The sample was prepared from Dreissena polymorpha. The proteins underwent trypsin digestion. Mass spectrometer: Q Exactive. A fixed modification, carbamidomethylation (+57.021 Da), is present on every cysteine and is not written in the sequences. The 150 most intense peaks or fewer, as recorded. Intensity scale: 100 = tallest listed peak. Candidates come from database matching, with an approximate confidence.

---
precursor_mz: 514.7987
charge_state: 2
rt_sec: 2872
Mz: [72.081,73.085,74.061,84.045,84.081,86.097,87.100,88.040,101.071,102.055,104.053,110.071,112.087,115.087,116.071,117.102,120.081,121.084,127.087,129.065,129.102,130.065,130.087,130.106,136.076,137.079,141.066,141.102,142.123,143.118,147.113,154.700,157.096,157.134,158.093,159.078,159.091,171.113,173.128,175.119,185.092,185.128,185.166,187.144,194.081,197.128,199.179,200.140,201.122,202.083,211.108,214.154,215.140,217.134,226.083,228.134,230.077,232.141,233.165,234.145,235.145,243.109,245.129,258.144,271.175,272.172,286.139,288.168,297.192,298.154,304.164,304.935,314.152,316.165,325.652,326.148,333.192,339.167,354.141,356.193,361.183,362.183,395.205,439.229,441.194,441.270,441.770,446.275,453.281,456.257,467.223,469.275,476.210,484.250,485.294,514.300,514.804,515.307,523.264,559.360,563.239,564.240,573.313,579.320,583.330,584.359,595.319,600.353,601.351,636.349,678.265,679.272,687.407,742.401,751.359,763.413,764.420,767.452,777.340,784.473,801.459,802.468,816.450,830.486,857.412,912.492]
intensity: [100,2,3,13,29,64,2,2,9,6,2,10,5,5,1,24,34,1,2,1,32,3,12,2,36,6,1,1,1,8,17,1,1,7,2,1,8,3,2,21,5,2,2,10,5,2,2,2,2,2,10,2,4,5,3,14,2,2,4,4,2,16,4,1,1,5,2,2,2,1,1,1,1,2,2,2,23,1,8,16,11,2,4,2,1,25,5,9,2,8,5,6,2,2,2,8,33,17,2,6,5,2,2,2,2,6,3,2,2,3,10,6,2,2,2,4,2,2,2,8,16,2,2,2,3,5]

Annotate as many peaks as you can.
72.08 imm. V
73.09 imm. V M+1
84.05 imm. Q-NH3
84.08 imm. K-NH3
86.10 imm. L/I
87.10 imm. L/I M+1
101.07 imm. Q
129.10 y1-H2O
130.09 y1-NH3
130.11 y1-H2O M+1
147.11 y1
159.09 imm. W
200.14 a2
211.11 b2-NH3
228.13 b2
316.17 y2-NH3
333.19 y2
356.19 int(NQL)
446.28 y3
469.28 int(NQLI)
484.25 int(QNQL)
559.36 y4
801.46 y6
802.47 y6 M+1
912.49 y7-NH3

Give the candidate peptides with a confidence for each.
VQNQLIWK (confidence 99%)

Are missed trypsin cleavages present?
Missed sites: 0.